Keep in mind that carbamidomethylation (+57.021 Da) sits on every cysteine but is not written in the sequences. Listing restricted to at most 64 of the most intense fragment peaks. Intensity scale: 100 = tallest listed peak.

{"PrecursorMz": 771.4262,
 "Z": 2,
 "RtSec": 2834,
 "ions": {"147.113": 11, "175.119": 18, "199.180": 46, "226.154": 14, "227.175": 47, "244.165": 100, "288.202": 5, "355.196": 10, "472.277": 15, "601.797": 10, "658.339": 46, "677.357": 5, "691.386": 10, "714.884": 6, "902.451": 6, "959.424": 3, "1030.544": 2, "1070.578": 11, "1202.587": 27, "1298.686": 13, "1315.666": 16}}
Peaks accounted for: y1 +K 147.113, y2 +P 244.165, y4 +VQ[+0.9840] 472.277, y8 902.451, y9 +K 1030.544, y11 +GD 1202.587, y11++ 601.797, y12 +I 1315.666, y12++ 658.339, y13++ +L 714.884, b2 +IL 227.175, b10 1070.578, b12 +VQ[+0.9840] 1298.686, y2-H2O 226.154, y3-H2O 355.196, a2 199.180
Ranked matches: {"ILIGDKDVTDVQ[+0.9840]PK": 0.98}
Chemical formula: C68H116N16O24 | Calculated monoisotopic mass: 1540.8348 Da | Share of listed intensity explained: 90% | Backbone bonds with an ion: 8 of 13 | Observed mass: 1540.838 Da | Order not shown by the fragments: G4-D5, D7-D10, V11-Q12

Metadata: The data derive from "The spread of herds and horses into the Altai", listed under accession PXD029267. Sample details: organism: Homo sapiens; material: dental calculus (ancient). The digest was prepared with trypsin. Spectra from Q Exactive HF.